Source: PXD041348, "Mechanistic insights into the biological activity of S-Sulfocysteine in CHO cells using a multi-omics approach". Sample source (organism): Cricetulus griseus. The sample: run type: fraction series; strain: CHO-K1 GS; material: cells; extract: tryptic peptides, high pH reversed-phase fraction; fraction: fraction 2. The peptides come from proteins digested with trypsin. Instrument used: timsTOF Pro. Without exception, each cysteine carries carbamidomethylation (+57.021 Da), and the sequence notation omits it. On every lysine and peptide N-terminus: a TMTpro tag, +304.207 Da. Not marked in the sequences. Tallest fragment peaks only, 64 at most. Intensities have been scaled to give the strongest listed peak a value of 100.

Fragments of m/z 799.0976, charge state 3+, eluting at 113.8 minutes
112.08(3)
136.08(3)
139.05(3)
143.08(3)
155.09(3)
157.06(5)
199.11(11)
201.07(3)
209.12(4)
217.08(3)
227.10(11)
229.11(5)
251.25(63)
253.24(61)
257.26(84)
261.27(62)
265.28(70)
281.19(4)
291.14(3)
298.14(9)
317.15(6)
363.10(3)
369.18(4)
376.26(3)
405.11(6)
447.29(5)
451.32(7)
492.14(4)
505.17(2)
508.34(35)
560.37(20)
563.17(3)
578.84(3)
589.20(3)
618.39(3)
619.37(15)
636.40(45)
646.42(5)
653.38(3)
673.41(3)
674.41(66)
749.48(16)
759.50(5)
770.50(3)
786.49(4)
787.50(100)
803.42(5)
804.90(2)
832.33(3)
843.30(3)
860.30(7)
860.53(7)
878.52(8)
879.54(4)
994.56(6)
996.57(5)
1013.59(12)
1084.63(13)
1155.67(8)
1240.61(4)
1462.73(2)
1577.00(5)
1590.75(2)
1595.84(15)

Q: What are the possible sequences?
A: AALNLPEAASCDEIQGK
Confidence: very strong

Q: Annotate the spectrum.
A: 787.50 b5, 674.41 b4, 636.40 y3, 508.34 y2, 560.37 b3, 749.48 y4, 619.37 y3-NH3, 1084.63 b8, 1013.59 b7, 298.14 internal PEA, 1155.67 b9, 878.52 y5, 451.32 y1, 860.53 y5-H2O, 405.11 internal CDE, 996.57 b7-NH3, 447.29 b2, 759.50 a5, 646.42 a4, 1240.61 y8, 492.14 internal SCDE, 143.08 internal AA, 363.10 internal SCD, 618.39 y3-H2O, 376.26 b1, 1590.75 y12-H2O, 804.90 y12++

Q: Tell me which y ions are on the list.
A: y1, y2, y3, y4, y5, y8 and y12.

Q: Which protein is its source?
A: DNA-directed RNA polymerase subunit (Polr1a, A0A9J7GIK1), residues 836 to 852; it is shared, with other genes numbering 2.

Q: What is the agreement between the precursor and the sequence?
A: theoretical_mz=799.0976; error=0.0 ppm.

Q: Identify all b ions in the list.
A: b1, b2, b3, b4, b5, b7, b8 and b9.